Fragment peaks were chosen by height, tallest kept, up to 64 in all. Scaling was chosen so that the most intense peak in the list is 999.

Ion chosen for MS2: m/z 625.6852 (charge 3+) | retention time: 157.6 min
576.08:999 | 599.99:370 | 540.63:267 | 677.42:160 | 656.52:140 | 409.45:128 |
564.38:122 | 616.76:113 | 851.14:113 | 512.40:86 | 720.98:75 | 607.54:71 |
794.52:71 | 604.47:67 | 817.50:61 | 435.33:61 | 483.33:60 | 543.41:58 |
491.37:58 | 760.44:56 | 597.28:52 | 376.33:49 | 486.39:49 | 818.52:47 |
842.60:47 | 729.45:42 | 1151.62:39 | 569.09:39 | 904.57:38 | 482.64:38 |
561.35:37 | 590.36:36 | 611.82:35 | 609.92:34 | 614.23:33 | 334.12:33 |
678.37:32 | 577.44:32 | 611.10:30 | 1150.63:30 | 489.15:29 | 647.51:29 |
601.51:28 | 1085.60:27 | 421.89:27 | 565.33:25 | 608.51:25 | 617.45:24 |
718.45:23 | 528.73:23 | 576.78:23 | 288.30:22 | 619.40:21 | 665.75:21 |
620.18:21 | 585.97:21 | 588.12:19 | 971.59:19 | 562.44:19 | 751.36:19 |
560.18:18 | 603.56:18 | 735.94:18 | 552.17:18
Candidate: [+229.1629]-LEEQLENLIEFIR
Chance of being right: 90%
Close rivals: -
Formula: C82[13C]4H140N19[15N]O26 | Explained intensity: 34% | Bonds covered: 10 of 12 | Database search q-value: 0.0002 | Protein: Phosphomevalonate kinase (PMVK, Q15126) | Location: 177-189 | Measured neutral mass: 1874.034 Da | Order taken from the database: L1-E3
Fragment ions: y_2 (288.30), y_3 (435.33), b_6++ (486.39), b_7++ (543.41), y_4 (564.38), y_4 isotope (565.33), b_8++ (599.99), b_3 (601.51), b_9++ (656.52), y_5 (677.42), y_5 isotope (678.37), b_10++ (720.98), b_4 (729.45), b_11++ (794.52), b_5 (842.60), b_12++ (851.14), y_7 (904.57), b_6 (971.59), b_7 (1085.60)

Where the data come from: Sample source (organism): Homo sapiens. The protease here was trypsin. MS instrument: Orbitrap Fusion Lumos | fragmentation: CID. The fragment scans are low resolution (about ±0.5 m/z).